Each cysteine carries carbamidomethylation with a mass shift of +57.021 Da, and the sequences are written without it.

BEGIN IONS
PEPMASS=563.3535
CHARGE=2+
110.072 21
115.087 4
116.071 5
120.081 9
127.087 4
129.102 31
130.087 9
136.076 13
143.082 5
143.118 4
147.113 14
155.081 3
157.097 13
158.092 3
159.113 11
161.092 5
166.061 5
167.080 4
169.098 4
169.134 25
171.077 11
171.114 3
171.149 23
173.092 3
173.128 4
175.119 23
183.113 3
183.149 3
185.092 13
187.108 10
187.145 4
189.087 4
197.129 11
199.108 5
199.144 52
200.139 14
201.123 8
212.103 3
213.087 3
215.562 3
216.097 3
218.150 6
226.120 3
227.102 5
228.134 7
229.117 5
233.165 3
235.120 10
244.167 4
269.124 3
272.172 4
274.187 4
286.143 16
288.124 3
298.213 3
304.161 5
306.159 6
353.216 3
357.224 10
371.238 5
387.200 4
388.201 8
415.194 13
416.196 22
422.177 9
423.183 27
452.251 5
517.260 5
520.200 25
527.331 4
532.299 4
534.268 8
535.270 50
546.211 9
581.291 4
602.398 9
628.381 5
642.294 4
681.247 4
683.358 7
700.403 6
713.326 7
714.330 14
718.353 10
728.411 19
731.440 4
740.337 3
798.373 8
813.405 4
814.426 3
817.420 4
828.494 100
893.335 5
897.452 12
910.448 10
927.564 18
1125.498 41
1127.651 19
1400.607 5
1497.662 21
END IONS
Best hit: VVVPESVLRK
Chance of being right: 98%
Mods: none
Monoisotopic mass: 1124.6917 Da
Explained intensity: 25%
Bonds covered: 5 of 9
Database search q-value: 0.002
Precursor neutral mass: 1124.692 Da
Residues whose order the peaks leave open: S6-R9
Peak labels: 129.102: y1-H2O | 130.087: y1-NH3 | 147.113: y1 | 171.149: a2 | 199.144: b2 | 298.213: b3 | 602.398: y5 | 731.440: y6 | 828.494: y7 | 927.564: y8

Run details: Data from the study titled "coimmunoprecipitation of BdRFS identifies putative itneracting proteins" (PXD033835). The sample comes from Brachypodium distachyon. Conditions of this sample: material: leaf; health: healthy; extract: co-immunoprecipitation eluate, in-gel trypsin digest. Peptides were generated by digestion with trypsin. The instrument in this experiment was Q Exactive HF. These are deconvoluted peaks, so an ion of higher charge, the precursor included, can appear at its 1+ m/z.